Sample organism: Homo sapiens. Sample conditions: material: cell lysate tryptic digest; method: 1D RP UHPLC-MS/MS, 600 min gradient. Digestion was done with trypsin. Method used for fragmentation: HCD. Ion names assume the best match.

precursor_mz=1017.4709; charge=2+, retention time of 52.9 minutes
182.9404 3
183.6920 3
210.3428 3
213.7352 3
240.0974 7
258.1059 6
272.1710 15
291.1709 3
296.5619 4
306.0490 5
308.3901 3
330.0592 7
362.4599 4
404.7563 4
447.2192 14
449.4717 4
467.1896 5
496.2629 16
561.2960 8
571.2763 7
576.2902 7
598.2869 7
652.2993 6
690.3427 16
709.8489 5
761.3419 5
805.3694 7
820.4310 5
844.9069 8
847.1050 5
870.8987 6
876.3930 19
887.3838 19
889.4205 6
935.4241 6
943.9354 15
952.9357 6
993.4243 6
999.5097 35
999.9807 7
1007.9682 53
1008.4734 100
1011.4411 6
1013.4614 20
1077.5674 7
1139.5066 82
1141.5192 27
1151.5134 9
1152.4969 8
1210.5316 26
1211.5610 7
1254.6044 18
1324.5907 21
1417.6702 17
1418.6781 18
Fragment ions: 1008.4734: parent-NH3++ | 1007.9682: parent-H2O++ | 1141.5192: y9 | 1013.4614: y8 | 876.3930: y7 | 1418.6781: y11 iso1 | 1254.6044: y10 | 1417.6702: y11 | 690.3427: y5 | 943.9354: b16++ | 844.9069: y14++ | 561.2960: y4 | 805.3694: y6 | 240.0974: b2-H2O | 571.2763: y9++ | 598.2869: b6-H2O | 1211.5610: b11-NH3 | 870.8987: b15-NH3++ | 935.4241: b16-NH3++ | 258.1059: b2 | 761.3419: b7-H2O
Suggested sequence: EQSGTIYLQHADEEREK at M+1
ID confidence: very likely, 90%
PTMs: none | Formula: C85H133N25O33 | Bonds covered: 11 of 16 | Taxon: Homo sapiens